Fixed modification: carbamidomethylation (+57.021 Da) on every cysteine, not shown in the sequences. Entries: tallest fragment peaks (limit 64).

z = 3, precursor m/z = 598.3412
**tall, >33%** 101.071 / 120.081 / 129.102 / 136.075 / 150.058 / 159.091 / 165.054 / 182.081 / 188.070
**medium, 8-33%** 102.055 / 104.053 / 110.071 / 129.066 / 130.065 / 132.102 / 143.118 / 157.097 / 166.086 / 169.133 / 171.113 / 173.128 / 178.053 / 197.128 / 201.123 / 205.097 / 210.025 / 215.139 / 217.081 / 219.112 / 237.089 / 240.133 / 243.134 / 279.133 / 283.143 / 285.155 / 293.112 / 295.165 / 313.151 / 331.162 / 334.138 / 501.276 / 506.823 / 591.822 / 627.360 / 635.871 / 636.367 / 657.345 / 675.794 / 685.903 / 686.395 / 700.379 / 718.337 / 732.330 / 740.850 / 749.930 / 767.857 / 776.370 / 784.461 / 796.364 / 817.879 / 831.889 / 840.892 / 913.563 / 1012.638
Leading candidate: KIKITSELVSN[Deamidated]GVQIY
Match probability: 0.80
Neutral mass: 1792.002 Da
Assignments: 182.081 y1 | 136.075 imm Y | 101.071 imm Q | 636.367 b12^2+ | 295.165 y2 | 102.055 imm E | 1012.638 b9 | 749.930 b14^2+ | 685.903 b13^2+ | 913.563 b8 | 506.823 b9^2+ | 285.155 internal GVQ | 627.360 b12-H2O^2+

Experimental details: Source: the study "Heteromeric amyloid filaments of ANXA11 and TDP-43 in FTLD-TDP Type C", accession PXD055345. Species: Homo sapiens. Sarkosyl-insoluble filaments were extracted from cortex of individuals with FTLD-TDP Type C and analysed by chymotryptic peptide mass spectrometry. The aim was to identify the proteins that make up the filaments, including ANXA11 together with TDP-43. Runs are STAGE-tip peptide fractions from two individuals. Sample details: material: prefrontal cortex, sarkosyl-insoluble filament extract; clinical group: FTLD-TDP type C; extract: sarkosyl-insoluble, chymotrypsin digest; fraction: 1. Enzyme used for proteolysis: chymotrypsin. Instrument: Q Exactive Plus (fragmentation by HCD).